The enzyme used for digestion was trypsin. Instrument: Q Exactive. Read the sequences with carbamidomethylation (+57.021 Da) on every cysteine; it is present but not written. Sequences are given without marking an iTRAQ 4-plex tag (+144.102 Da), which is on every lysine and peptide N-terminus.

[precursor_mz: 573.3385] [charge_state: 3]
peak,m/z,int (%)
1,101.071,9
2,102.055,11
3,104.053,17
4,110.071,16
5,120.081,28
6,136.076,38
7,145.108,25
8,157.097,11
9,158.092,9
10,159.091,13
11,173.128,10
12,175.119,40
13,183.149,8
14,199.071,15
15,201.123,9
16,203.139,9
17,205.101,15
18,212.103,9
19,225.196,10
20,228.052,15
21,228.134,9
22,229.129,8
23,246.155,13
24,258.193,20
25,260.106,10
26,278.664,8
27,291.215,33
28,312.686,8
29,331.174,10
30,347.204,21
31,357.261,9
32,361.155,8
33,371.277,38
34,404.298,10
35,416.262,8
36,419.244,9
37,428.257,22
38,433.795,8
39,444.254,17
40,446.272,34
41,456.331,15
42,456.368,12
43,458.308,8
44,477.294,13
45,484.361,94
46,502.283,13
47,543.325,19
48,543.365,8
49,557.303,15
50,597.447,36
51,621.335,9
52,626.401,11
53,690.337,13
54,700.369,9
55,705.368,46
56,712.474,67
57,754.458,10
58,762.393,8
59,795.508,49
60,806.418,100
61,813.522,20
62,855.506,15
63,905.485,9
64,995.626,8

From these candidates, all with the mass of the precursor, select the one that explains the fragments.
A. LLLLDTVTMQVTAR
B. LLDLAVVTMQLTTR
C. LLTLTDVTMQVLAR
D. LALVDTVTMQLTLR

Answer A: LLLLDTVTMQVTAR. Number of matched b and y ions: 13 for A, 3 for B, 5 for C and 2 for D.

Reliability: 0.99
Ion assignments:
- y1, 175.119
- y2, 246.155
- y3, 347.204
- y4, 446.272
- y6, 705.368
- y7, 806.418
- y8, 905.485
- b1, 258.193
- b2, 371.277
- b3, 484.361
- b4, 597.447
- b5, 712.474
- b6, 813.522
- y1-NH3, 158.092
- y2-NH3, 229.129
- y4-H2O, 428.257
- y5-NH3, 557.303
- y5-H2O++, 278.664
- b6-H2O, 795.508
- b8-H2O, 995.626
- a3, 456.368
- internal TV-CO, 173.128
- internal TV, 201.123
- internal QV, 228.134
- internal MQ, 260.106
- internal TMQ, 361.155
- immonium Q, 101.071
- immonium M, 104.053
- tag ion, 145.108